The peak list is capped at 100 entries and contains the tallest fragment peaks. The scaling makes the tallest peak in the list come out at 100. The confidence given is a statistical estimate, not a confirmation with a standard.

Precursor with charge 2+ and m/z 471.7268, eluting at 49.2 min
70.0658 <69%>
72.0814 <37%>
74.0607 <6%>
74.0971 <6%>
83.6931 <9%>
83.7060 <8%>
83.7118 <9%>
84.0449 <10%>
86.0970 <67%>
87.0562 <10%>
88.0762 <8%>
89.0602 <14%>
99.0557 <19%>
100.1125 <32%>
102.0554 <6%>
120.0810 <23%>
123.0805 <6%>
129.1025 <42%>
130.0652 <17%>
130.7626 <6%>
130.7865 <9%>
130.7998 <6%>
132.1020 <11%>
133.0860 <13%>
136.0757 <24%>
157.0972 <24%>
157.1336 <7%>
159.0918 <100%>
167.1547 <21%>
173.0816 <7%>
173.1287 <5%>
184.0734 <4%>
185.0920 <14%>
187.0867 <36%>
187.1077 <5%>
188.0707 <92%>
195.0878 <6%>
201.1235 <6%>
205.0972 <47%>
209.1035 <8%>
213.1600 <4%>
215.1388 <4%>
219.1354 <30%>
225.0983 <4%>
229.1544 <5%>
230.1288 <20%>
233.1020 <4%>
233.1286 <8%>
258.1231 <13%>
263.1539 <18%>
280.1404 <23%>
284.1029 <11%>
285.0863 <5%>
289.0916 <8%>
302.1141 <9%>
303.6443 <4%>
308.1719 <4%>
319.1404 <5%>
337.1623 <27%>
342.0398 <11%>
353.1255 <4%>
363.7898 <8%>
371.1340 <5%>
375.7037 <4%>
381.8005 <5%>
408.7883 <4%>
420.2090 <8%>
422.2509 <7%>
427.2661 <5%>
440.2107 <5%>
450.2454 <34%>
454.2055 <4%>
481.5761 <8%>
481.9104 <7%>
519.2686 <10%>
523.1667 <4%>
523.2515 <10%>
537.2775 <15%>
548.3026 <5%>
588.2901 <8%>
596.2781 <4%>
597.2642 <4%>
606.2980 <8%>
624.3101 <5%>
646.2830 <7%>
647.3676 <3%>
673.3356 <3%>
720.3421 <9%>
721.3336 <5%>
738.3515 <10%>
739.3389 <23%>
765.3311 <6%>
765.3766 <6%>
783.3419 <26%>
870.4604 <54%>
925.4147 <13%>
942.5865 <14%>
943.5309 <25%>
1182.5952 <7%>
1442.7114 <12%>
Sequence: AAHGISSNW (very strong, 99%)
Chemical formula: C41H59N13O13
Calculated monoisotopic mass: 941.4355 Da
Intensity explained: 31%
Bonds covered: 6 of 8
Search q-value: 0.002
Protein's organism: Homo sapiens
Observed mass: 941.439 Da
Identified fragments: y(1) at 205.0972, y(2) at 319.1404, b(3) at 280.1404, b(4) at 337.1623, b(5) at 450.2454, b(6) at 537.2775, b(7) at 624.3101, b(8) at 738.3515, y(1)-H2O at 187.0867, y(2)-NH3 at 302.1141, y(6)-NH3 at 646.2830, y(7)-NH3 at 783.3419, b(6)-H2O at 519.2686, b(8)-H2O at 720.3421, b(8)-NH3 at 721.3336, a(5) at 422.2509, internal HGI at 308.1719, immonium L/I at 86.0970, immonium N at 87.0562, immonium W at 159.0918

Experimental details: The biological material was derived from Homo sapiens. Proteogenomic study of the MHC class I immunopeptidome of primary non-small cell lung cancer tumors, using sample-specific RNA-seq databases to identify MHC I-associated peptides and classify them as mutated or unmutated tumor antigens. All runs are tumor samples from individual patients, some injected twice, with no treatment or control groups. Recorded for this sample: material: lung tumor tissue; clinical group: non-small cell lung carcinoma; extract: MHC class I immunoprecipitation (W6/32), eluted peptides. Take into account that no protease digestion was applied to these peptides. Measurements were performed with orbitrap as the instrument.